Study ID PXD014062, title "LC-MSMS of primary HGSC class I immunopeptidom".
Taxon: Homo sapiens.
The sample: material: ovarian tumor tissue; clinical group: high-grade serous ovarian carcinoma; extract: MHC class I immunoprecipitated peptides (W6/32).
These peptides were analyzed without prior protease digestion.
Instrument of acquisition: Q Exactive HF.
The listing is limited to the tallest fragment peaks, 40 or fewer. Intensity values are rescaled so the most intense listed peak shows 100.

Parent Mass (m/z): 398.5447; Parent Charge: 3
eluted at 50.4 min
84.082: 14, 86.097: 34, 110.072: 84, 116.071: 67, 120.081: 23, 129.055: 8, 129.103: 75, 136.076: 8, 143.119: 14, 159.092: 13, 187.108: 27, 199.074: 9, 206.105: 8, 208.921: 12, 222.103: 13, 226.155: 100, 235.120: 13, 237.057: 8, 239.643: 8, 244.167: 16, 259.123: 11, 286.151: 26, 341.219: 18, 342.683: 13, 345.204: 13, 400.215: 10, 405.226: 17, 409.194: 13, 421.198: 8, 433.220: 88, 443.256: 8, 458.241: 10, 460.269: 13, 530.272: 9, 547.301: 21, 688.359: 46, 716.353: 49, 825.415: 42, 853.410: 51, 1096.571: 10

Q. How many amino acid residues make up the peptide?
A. 9 amino acid residues.

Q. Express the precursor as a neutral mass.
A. 1192.612 Da. Working: subtract the proton mass 1.00728 from the m/z, then multiply by 3.

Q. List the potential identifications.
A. REFPWHPKP (very strong, 99%)

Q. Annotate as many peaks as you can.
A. 226.155 (y2-18), 433.220 (b3), 110.072 (H immonium), 116.071 (y1), 853.410 (b6), 716.353 (b5), 688.359 (a5), 825.415 (a6), 286.151 (b2), 120.081 (F immonium), 341.219 (y3), 405.226 (a3), 244.167 (y2), 84.082 (K-17 immonium), 235.120 (internal HP), 159.092 (W immonium), 460.269 (y4-18), 530.272 (b4), 239.643 (y4(2+)), 421.198 (internal PWH)